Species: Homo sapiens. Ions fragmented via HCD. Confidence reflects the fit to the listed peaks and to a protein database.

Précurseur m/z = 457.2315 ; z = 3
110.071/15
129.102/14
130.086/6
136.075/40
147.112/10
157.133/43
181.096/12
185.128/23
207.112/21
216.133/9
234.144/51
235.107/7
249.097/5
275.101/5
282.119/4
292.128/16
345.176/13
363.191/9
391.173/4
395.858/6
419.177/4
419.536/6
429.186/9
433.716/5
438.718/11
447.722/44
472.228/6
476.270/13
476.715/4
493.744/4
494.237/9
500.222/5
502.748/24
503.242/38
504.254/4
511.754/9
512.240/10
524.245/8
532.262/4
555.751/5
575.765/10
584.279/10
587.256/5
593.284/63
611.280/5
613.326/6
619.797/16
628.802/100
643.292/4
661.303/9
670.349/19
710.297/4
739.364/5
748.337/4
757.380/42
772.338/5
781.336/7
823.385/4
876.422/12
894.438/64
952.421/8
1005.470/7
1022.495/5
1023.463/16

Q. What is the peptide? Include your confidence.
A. {"IAYQHSGHLESK": "99%"}

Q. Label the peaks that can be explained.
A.
110.071: immonium H
129.102: y1-H2O+
130.086: y1-NH3+
136.075: immonium Y
147.112: y1+
157.133: a2+
185.128: b2+
207.112: internal AY-CO
216.133: y2-H2O+
234.144: y2+
235.107: internal AY
282.119: internal HSG
292.128: internal YQ
345.176: y3-H2O+
395.858: y10+++
419.177: internal HSGH
419.536: y11+++
429.186: internal YQH
438.718: y8-H2O++
476.270: y4+
500.222: internal AYQH
502.748: y9-H2O++
503.242: y9-NH3++
504.254: b9++
511.754: y9++
584.279: y10-H2O++
593.284: y10++
613.326: y5+
619.797: y11-H2O++
628.802: y11++
670.349: y6+
757.380: y7+
1005.470: y9-NH3+
1022.495: y9+